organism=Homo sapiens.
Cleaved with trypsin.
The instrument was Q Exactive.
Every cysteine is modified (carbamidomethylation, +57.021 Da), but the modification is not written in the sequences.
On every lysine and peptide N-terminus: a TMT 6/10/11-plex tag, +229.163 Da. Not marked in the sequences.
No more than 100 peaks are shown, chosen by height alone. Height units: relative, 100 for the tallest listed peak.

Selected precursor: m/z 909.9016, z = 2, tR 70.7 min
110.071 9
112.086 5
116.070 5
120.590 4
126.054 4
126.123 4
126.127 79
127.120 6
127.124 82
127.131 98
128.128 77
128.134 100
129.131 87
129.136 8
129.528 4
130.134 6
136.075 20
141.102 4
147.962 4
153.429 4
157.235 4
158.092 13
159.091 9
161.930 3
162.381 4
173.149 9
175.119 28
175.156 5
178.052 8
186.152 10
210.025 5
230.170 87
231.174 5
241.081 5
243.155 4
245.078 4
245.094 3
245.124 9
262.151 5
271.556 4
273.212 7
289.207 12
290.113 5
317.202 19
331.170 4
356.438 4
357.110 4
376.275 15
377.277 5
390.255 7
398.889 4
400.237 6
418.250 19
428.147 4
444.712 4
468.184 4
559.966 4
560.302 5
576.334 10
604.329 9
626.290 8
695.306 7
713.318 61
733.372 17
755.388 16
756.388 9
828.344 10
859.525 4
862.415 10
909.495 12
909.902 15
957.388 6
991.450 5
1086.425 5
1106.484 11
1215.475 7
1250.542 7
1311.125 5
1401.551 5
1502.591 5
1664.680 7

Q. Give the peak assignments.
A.
| m/z | ion |
|---|---|
| 112.086 | R-NH3 immonium |
| 126.123 | tag reporter |
| 126.127 | tag reporter |
| 127.120 | tag reporter |
| 127.124 | tag reporter |
| 127.131 | tag reporter |
| 128.128 | tag reporter |
| 128.134 | tag reporter |
| 129.131 | tag reporter |
| 129.136 | tag reporter |
| 130.134 | tag reporter |
| 136.075 | Y immonium |
| 158.092 | y1-NH3 |
| 159.091 | W immonium |
| 175.119 | y1 |
| 230.170 | cleaved tag |
| 231.174 | cleaved tag iso1 |
| 245.078 | ED internal |
| 245.124 | y2-NH3 |
| 262.151 | y2 |
| 289.207 | a1 |
| 317.202 | b1 |
| 331.170 | y3-H2O |
| 390.255 | a2 |
| 400.237 | b2-H2O |
| 418.250 | b2 |
| 576.334 | a3 |
| 604.329 | b3 |
| 626.290 | y6 |
| 695.306 | y7-H2O |
| 713.318 | y7 |
| 733.372 | b4 |
| 828.344 | y8 |
| 862.415 | b5 |
| 909.902 | precursor²⁺ |
| 957.388 | y9 |
| 991.450 | b6 |
| 1086.425 | y10 |
| 1106.484 | b7 |
| 1215.475 | y11 |
| 1250.542 | b9 |
| 1401.551 | y12 |
| 1502.591 | y13 |

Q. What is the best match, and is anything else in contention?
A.
1) STWEEEDSGYGSSR (confidence 99%)

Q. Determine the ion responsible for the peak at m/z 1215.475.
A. m/z: 1215.475 | Ion: y11 | Description: the last 11 residues (EEEDSGYGSSR), charge 1+

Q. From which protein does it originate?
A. Pre-mRNA-splicing factor ATP-dependent RNA helicase PRP16 (DHX38, Q92620), residues 213 to 226.

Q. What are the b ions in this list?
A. b1, b2, b3, b4, b5, b6, b7 and b9.